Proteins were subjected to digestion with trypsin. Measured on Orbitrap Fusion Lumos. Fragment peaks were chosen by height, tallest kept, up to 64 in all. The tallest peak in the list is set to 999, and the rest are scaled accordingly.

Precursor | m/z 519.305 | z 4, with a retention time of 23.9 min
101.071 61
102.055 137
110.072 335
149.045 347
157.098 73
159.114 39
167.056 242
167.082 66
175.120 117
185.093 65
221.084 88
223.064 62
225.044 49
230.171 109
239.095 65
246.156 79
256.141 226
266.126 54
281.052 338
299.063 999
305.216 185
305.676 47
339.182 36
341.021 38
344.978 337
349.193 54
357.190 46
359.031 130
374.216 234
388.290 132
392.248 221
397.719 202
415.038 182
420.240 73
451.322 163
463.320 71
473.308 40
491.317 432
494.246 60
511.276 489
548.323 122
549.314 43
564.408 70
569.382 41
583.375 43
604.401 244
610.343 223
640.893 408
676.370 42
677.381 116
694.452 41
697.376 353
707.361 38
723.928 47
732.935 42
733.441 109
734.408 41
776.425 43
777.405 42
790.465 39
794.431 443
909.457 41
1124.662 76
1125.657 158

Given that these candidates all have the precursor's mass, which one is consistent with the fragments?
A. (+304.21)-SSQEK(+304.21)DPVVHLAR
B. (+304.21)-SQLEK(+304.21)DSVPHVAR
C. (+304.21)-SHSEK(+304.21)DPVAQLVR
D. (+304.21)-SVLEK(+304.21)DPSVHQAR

D, i.e. (+304.21)-SVLEK(+304.21)DPSVHQAR. Count the b and y ions that match: 4 for A, 4 for B, 2 for C and 19 for D.

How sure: secure
Fragment matches: 511.276: y(4), 794.431: y(7), 491.317: b(2), 640.893: b(6)²⁺, 697.376: y(6), 110.072: Imm-H, 604.401: b(3), 374.216: y(3), 256.141: y(4)²⁺, 610.343: y(5), 392.248: b(1), 397.719: y(7)²⁺, 305.216: whole tag, 102.055: Imm-E, 175.120: y(1), 677.381: internal EK(+304.21)D, 733.441: b(4), 246.156: y(2), 157.098: internal PS-CO, 463.320: a(2), 167.082: internal PS-H2O, 185.093: internal PS, 101.071: Imm-Q, 494.246: y(4)-NH3, 349.193: y(6)²⁺, 266.126: internal HQ, 723.928: b(8)-H2O²⁺, 305.676: y(5)²⁺, 357.190: y(3)-NH3, 776.425: y(7)-H2O, 583.375: b(5)²⁺, 777.405: y(7)-NH3, 732.935: b(8)²⁺, 909.457: y(8), 473.308: b(2)-H2O, 790.465: internal LEK(+304.21)D